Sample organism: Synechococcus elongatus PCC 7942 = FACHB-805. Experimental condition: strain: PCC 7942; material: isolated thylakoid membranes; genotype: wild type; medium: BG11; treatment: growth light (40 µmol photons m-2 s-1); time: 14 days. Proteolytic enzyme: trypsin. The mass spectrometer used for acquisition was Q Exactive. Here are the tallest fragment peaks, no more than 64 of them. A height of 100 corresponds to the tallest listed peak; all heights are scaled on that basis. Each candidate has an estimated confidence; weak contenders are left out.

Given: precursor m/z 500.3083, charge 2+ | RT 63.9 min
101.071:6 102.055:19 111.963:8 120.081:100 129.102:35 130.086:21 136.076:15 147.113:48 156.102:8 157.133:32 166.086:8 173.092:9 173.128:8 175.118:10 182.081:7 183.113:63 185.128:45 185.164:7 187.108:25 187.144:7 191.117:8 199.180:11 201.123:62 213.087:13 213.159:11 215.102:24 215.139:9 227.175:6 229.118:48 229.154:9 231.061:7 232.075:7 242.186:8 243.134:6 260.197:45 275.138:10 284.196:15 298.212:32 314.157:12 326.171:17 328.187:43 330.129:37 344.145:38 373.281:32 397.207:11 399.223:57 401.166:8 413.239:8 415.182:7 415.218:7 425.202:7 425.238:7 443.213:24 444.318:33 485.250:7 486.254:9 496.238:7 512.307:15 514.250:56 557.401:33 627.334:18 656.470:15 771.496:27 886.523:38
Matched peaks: 147.113 y1, 260.197 y2, 373.281 y3, 444.318 y4, 557.401 y5, 656.470 y6, 771.496 y7, 886.523 y8, 229.118 b2, 344.145 b3, 443.213 b4, 627.334 b6, 129.102 y1-H2O, 130.086 y1-NH3, 242.186 y2-H2O, 425.202 b4-H2O, 201.123 a2, 415.218 a4, 284.196 int. VLA, 298.212 int. LAL, 328.187 int. DVL, 330.129 int. DDV, 399.223 int. DVLA
Likeliest peptide: LDDVLALLK - 99%
Calculated mass: 998.6012 Da
Explained intensity: 52%
Cleavages seen: 8 of 8